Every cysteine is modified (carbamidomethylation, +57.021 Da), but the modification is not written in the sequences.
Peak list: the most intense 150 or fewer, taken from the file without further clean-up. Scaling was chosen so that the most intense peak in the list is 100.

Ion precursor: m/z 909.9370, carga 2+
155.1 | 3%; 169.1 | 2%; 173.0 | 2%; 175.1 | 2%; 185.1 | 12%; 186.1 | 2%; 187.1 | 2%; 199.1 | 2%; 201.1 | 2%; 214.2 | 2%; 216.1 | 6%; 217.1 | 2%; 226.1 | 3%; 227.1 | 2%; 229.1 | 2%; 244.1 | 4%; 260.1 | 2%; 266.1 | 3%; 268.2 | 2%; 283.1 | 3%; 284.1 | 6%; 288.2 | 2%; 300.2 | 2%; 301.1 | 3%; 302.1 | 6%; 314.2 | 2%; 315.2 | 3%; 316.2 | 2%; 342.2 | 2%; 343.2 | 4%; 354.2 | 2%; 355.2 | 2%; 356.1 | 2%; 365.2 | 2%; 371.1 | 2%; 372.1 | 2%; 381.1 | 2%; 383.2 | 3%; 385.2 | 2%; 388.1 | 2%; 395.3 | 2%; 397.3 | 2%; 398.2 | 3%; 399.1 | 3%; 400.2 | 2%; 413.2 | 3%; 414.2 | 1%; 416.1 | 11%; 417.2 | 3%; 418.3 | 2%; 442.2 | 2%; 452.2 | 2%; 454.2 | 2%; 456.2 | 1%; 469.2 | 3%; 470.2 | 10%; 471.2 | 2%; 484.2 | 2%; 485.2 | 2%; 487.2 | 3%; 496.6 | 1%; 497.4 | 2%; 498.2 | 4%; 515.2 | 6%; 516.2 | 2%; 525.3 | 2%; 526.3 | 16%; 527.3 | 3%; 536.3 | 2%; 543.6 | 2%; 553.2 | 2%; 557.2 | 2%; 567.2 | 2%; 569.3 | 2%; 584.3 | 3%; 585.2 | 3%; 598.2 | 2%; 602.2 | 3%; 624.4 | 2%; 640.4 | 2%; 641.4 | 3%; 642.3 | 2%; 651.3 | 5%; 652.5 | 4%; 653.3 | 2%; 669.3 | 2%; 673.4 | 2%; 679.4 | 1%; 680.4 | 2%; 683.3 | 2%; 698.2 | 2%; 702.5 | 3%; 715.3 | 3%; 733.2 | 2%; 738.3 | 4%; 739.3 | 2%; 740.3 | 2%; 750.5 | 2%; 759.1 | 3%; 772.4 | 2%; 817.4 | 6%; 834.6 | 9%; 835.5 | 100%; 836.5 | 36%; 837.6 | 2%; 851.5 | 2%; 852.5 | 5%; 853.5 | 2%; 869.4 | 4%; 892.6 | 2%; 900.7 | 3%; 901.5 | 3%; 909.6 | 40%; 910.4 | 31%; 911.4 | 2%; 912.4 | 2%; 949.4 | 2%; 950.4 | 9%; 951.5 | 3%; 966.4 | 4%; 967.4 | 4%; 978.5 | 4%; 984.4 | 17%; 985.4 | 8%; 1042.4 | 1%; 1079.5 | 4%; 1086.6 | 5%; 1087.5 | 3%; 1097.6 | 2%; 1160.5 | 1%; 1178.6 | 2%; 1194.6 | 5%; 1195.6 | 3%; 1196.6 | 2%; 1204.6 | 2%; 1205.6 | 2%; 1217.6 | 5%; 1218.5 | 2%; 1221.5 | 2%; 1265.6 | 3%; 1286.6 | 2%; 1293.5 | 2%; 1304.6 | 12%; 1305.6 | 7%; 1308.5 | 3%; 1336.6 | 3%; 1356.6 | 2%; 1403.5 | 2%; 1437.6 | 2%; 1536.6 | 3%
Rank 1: DGENVSMK(+8.01)DPPDLLDR(+10.01) (99%)
Modifications: a heavy SILAC label on K8 and a heavy SILAC label on R16; Calculated mass: 1817.8584 Da; Intensity explained: 50%; Source protein: Spermatid perinuclear RNA-binding protein (STRBP, Q96SI9); Organism: Homo sapiens; Observed mass: 1817.859 Da; Stretches of unproven order: D1-G2
Peak labels: y1 = 185.1 | y2 = 300.2 | y3 = 413.2 | y4 = 526.3 | y5 = 641.4 | y6 = 738.3 | y7 = 835.5 | y8 = 950.4 | y9 = 1086.6 | y10 = 1217.6 | y11 = 1304.6 | b2 = 173.0 | b3 = 302.1 | b4 = 416.1 | b5 = 515.2 | b6 = 602.2 | b8 = 869.4 | b9 = 984.4 | b11 = 1178.6 | y2-NH3 = 283.1 | y7-H2O = 817.4 | b2-H2O = 155.1 | b3-H2O = 284.1 | b4-H2O = 398.2 | b5-NH3 = 498.2 | b6-H2O = 584.3 | b7-H2O = 715.3 | b9-H2O = 966.4 | a5 = 487.2 | b4 M+1 = 417.2 | b5 M+1 = 516.2 | y4 M+1 = 527.3 | y5 M+1 = 642.3 | y6 M+1 = 739.3 | y7 M+1 = 836.5 | y8 M+1 = 951.5 | b9 M+1 = 985.4 | y9 M+1 = 1087.5 | y10 M+1 = 1218.5 | y11 M+1 = 1305.6

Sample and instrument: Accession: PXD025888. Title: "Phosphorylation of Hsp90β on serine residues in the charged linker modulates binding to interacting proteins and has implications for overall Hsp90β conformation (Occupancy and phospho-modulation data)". This one is from Homo sapiens. Source instrument: Orbitrap Fusion. Fragment m/z values are accurate only to about 0.5.